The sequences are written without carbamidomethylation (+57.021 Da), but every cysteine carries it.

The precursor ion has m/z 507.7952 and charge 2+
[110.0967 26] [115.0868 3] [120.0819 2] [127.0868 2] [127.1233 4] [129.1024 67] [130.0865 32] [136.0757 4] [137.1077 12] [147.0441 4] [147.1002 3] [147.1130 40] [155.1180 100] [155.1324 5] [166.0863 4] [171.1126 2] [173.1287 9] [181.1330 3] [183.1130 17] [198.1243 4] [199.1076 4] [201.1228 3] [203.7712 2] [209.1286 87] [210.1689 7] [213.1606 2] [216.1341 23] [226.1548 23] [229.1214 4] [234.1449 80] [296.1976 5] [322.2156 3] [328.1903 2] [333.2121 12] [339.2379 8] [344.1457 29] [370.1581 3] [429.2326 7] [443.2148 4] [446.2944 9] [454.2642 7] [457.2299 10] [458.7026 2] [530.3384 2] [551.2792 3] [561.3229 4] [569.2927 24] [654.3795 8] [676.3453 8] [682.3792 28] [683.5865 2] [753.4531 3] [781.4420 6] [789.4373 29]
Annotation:
147.1130	y1 +K
234.1449	y2 +S
333.2121	y3 +V
446.2944	y4 +L
561.3229	y5 +D
676.3453	y6 +D
789.4373	y7 +L
226.1548	b2 +(+26.02)-AK
339.2379	b3 +L
454.2642	b4 +D
569.2927	b5 +D
682.3792	b6 +L
781.4420	b7 +V
129.1024	y1-H2O
130.0865	y1-NH3
216.1341	y2-H2O
209.1286	b2-NH3
322.2156	b3-NH3
551.2792	b5-H2O
654.3795	a6
753.4531	a7
213.1606	int. LV
344.1457	int. LDD
443.2148	int. DDLV
457.2299	int. LDDL
Best hit: (+26.02)-AKLDDLVSK
Conf.: probable
Mass error: +0.1 ppm
Backbone bonds with an ion: 7 of 8
Organism: Cupriavidus necator
Neutral mass: 1013.576 Da
Stretches of unproven order: A1-K2

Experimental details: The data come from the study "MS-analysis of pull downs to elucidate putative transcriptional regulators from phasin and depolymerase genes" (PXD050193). Taxon: Cupriavidus necator H16. Biotinylated promoter DNA on streptavidin magnetic beads pulled down proteins from French-press lysates. Eluates were separated by SDS-PAGE, then in-gel reduced, alkylated and trypsin-digested, and desalted on C18 StageTips. Analysis used a 50 cm C18 nanoLC column on a Q Exactive HF, DDA top10 HCD. Recorded for this sample: strain: Re2058/pCB113 (derived from H16); material: promoter pull-down eluate from crude protein extract; medium: mineral salts medium with canola oil and urea; treatment: promoter DNA pull-down. The protein sample was treated with trypsin for digestion. Instrument: Q Exactive HF. Processing: isotope clusters collapsed and converted to charge 1; other peaks left as measured.